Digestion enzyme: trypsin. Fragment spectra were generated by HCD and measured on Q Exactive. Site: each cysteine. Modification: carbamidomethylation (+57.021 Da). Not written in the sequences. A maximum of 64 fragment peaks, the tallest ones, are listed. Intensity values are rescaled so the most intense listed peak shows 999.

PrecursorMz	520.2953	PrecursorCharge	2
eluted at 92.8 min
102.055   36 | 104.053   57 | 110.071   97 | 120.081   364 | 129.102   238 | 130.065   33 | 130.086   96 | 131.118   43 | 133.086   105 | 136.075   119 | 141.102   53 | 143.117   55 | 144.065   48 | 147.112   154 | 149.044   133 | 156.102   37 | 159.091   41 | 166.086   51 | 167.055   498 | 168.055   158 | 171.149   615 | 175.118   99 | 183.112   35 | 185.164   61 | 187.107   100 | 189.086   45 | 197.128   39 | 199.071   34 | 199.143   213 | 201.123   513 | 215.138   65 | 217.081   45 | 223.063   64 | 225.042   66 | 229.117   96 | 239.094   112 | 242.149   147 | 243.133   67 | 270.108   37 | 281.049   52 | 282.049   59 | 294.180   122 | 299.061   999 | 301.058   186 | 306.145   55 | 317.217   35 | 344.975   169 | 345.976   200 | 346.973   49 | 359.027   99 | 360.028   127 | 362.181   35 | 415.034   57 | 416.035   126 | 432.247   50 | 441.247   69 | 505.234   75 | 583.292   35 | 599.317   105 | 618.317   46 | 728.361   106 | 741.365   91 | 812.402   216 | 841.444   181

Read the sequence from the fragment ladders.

The precursor, m/z 520.2953 with charge state 2+, has neutral mass 1038.576 Da.

Beginning at water plus a proton (19.018), read the y ions from the C-terminus:
y1 147.112: +128.094 = K
y2 294.180: +147.068 = F
y3 441.247: +147.067 = F
y5 599.317: +158.070 = a gap that could be A + S, or G + T
y6 728.361: +129.044 = E
y7 841.444: +113.083 = L/I
Last y ion to MH+: 198.14 = a mass that would fit V + V

Reading, N- to C-terminus: (198.14 Da)LE(158.070 Da)FFK (unresolved stretches are given as masses). Each L may be isoleucine.

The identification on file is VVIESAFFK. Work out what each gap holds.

The gap of 198.14 is VV, calculated 198.137.
The gap of 158.070 is SA, calculated 158.069.
Peptide mass: 1038.575 Da (calculated).

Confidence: 0.99
Matched peaks:
mz,ion
147.11,y1
294.18,y2
441.25,y3
599.32,y5
728.36,y6
841.44,y7
199.14,b2
129.10,y1-H2O
130.09,y1-NH3
171.15,a2
306.15,int. SAF
102.06,Imm-E
120.08,Imm-F